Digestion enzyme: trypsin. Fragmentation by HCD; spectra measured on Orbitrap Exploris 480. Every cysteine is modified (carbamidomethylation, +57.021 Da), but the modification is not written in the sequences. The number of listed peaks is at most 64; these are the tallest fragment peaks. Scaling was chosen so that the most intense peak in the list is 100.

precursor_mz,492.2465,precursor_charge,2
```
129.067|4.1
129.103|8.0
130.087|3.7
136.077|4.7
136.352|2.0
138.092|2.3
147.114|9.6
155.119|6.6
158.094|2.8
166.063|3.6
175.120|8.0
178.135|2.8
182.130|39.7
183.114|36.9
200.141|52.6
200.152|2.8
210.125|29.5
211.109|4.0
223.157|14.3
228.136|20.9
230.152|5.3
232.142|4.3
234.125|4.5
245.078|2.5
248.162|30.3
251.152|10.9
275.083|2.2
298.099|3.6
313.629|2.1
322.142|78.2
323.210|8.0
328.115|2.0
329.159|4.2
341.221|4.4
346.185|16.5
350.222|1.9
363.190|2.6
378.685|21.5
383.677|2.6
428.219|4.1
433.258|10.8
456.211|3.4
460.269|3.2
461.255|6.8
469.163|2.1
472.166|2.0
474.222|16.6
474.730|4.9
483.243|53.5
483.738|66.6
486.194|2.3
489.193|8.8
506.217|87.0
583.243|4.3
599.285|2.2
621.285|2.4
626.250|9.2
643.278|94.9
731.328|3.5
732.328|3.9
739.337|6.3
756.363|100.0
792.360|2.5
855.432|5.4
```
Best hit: QVLHCNGR, probability 99%
PTMs: only the fixed ones; Molecular formula: C39H66N16O12S; Monoisotopic mass: 982.4767 Da; Explained intensity: 76%; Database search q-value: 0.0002; Observed mass: 982.478 Da
Fragment matches: 175.12 = y1, 232.14 = y2, 346.19 = y3, 506.22 = y4, 643.28 = y5, 322.14 = y5 2+, 756.36 = y6, 378.69 = y6 2+, 855.43 = y7, 428.22 = y7 2+, 228.14 = b2, 341.22 = b3, 158.09 = y1-NH3, 329.16 = y3-NH3, 489.19 = y4-NH3, 626.25 = y5-NH3, 313.63 = y5-NH3 2+, 739.34 = y6-NH3, 210.13 = b2-H2O, 211.11 = b2-NH3, 323.21 = b3-H2O, 460.27 = b4-H2O, 461.26 = b4-NH3, 621.29 = b5-NH3, 200.14 = a2, 483.24 = p-H2O 2+, 483.74 = p-NH3 2+, 223.16 = int. LH-CO, 251.15 = int. LH, 275.08 = int. CN, 298.10 = int. HC, 350.22 = int. VLH, 469.16 = int. HCNG